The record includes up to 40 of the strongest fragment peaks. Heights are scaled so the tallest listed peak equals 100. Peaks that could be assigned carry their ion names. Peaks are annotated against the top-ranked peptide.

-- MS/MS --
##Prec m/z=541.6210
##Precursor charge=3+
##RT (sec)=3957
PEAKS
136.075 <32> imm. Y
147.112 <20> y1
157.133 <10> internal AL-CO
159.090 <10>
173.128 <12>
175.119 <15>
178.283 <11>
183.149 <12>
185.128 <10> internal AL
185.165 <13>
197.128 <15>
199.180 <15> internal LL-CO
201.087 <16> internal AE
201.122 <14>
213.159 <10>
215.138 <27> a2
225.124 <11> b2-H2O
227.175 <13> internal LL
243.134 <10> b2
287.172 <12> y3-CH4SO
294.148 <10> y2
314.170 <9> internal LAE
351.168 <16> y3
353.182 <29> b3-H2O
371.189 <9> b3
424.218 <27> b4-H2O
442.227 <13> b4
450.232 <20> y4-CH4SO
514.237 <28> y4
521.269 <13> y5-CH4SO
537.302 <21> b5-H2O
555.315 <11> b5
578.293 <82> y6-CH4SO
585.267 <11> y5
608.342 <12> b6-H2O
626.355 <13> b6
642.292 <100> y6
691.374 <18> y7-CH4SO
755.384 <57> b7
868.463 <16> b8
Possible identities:
- ELQALAELLGAYGM[Oxidation]K (0.99)
Modifications: oxidation on M14 | Error: +1.6 ppm | Matched intensity: 86% | Backbone bonds with an ion: 13 of 14 | Neutral mass: 1621.841 Da | Specificity: one end was not made by the enzyme

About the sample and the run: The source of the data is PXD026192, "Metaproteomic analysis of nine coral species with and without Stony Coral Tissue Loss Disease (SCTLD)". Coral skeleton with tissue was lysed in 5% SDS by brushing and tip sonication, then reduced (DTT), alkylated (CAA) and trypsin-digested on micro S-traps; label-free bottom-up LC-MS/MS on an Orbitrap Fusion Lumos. Protein digestion was performed with trypsin. Mass spectrometer used: Orbitrap Fusion Lumos.